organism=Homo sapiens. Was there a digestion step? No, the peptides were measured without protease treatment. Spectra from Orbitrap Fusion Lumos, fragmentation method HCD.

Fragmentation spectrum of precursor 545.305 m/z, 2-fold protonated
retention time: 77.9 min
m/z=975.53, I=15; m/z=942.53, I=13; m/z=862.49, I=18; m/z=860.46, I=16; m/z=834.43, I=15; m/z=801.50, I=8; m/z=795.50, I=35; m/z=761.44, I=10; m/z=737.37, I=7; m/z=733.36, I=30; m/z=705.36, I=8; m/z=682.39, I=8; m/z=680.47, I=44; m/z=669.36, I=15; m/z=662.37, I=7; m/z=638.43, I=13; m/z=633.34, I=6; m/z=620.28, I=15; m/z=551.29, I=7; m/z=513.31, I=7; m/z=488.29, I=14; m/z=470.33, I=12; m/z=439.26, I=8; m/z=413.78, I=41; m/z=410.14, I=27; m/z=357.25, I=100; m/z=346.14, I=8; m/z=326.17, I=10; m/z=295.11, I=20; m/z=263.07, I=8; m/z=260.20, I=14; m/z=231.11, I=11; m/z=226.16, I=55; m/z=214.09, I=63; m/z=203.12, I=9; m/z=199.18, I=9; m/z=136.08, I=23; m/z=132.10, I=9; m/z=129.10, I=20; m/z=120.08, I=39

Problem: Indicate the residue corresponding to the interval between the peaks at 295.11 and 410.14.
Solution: gap=115.03; residue=aspartate (D); residue mass=115.03

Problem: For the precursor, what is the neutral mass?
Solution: Using (m/z − 1.00728) × 2, the mass is 1088.595 Da.

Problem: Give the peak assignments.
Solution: y(1) +L = 132.10 | y(2) +K = 260.20 | y(3) +P = 357.25 | y(4) +L = 470.33 | y(6) +PL = 680.47 | y(7) +D = 795.50 | y(8) +M[Oxidation] = 942.53 | b(2) +FM[Oxidation] = 295.11 | b(3) +D = 410.14 | b(5) +PL = 620.28 | b(6) +L = 733.36 | b(2)-CH4SO = 231.11 | b(3)-CH4SO = 346.14 | b(6)-CH4SO = 669.36 | a(6) = 705.36 | parent-CH4SO++ = 513.31 | PK internal = 226.16 | M[Oxidation]D internal = 263.07 | DPL internal = 326.17 | DPLL internal = 439.26 | imm(F) = 120.08

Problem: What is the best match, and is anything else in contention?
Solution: FM[Oxidation]DPLLPKL
Posterior probability: 99%

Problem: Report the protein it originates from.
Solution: 4-hydroxyphenylpyruvate dioxygenase (HPD, P32754), residues 165 to 173.